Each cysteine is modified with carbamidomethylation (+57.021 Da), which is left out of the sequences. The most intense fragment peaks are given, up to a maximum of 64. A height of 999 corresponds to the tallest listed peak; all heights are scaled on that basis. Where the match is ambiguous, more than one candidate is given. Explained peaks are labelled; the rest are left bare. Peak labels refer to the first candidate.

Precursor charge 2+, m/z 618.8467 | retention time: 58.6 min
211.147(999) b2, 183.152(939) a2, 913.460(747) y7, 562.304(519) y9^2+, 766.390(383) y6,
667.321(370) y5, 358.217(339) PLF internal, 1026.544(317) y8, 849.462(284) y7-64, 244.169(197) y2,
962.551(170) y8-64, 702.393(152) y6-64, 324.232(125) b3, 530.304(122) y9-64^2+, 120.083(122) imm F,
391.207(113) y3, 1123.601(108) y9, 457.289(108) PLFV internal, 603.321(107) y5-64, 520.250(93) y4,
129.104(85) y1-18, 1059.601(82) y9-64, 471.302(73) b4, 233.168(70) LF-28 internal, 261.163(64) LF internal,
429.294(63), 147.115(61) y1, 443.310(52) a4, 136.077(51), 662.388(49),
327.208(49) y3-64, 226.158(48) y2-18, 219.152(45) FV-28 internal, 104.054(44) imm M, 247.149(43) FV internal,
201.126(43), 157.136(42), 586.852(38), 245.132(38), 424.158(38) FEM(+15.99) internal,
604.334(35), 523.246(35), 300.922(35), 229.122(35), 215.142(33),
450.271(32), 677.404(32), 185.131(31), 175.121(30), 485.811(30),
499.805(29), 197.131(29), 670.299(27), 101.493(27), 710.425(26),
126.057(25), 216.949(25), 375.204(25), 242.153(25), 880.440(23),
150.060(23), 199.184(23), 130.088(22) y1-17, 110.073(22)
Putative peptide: IPLFVFEM(+15.99)PK
Reliability: 99%
Formula: C61H93N11O14S
Calculated monoisotopic mass: 1235.6624 Da
Error: +13.3 ppm
Intensity explained: 88%
Residues whose order the peaks leave open: none

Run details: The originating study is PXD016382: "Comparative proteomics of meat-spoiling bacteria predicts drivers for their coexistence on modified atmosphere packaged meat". Recorded for this sample: material: bacterial cells; medium: meat simulation medium; time: exponential growth phase. The digest was prepared with trypsin. These are HCD spectra acquired on Q Exactive HF-X.